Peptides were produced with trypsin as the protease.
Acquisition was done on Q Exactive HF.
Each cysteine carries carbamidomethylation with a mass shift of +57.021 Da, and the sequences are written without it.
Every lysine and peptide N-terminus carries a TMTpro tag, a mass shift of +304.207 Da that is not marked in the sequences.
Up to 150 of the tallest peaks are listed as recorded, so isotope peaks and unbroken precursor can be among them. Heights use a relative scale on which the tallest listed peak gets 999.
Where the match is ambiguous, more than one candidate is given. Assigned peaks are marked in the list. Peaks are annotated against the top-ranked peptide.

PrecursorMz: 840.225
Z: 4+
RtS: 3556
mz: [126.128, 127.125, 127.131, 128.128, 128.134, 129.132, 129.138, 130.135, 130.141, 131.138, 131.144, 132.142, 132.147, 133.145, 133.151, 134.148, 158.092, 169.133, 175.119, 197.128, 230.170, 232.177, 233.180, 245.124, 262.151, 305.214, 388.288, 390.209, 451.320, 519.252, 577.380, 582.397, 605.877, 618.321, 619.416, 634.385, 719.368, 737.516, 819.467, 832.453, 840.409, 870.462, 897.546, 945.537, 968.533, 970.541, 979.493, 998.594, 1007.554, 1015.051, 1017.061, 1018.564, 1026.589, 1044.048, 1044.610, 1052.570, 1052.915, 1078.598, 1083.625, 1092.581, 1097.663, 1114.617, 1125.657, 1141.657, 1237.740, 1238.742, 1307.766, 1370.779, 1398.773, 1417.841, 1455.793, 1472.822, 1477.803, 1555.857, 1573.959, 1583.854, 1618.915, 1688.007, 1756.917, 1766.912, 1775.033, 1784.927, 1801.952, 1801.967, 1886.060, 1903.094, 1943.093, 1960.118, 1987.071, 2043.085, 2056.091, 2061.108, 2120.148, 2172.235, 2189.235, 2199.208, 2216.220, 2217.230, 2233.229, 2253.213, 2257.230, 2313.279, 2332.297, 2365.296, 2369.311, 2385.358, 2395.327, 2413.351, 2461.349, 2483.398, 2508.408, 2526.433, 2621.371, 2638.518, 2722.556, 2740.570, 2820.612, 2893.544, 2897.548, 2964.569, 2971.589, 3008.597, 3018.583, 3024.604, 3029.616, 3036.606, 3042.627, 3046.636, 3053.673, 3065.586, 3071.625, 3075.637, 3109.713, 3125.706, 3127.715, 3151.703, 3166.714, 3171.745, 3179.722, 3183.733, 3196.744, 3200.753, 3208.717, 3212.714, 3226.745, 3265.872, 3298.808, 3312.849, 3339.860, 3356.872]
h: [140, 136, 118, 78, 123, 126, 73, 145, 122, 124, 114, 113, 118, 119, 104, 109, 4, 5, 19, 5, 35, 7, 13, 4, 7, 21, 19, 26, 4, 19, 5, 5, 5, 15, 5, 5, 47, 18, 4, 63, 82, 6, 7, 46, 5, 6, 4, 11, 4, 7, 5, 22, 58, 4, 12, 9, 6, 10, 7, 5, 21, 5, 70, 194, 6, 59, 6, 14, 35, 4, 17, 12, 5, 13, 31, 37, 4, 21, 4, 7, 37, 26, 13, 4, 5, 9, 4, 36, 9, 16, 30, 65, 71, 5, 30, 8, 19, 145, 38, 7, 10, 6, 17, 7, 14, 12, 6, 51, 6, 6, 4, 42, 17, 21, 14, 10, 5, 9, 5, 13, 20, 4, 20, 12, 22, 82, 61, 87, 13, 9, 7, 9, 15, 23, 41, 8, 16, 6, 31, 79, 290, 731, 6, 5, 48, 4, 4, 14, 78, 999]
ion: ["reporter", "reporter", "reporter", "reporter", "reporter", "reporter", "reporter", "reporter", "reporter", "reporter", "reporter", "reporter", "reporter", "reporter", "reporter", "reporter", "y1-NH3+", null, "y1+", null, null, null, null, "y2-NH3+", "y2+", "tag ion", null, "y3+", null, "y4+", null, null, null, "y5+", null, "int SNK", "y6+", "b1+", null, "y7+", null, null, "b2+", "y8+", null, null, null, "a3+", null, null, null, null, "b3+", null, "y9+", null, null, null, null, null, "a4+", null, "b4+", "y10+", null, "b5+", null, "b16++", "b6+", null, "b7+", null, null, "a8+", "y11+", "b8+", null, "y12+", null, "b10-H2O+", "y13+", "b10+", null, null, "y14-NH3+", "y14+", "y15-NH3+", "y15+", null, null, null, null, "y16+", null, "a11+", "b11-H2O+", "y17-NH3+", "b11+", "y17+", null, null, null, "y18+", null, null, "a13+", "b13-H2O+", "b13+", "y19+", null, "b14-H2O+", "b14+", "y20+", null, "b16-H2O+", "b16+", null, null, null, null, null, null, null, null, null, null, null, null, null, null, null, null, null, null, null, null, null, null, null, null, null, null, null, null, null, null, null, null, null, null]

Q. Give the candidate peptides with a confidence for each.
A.
1. KCEVLCGQSNKPVILTVEQSR	99%

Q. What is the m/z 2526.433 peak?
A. The signal at m/z 2526.433 corresponds to b14+, namely the first 14 residues (KCEVLCGQSNKPVI), charge 1+.

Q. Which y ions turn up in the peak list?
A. y1, y2, y3, y4, y5, y6, y7, y8, y9, y10, y11, y12, y13, y14, y15, y16, y17, y18, y19 and y20.

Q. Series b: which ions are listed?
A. b1, b2, b3, b4, b5, b6, b7, b8, b10, b11, b13, b14 and b16.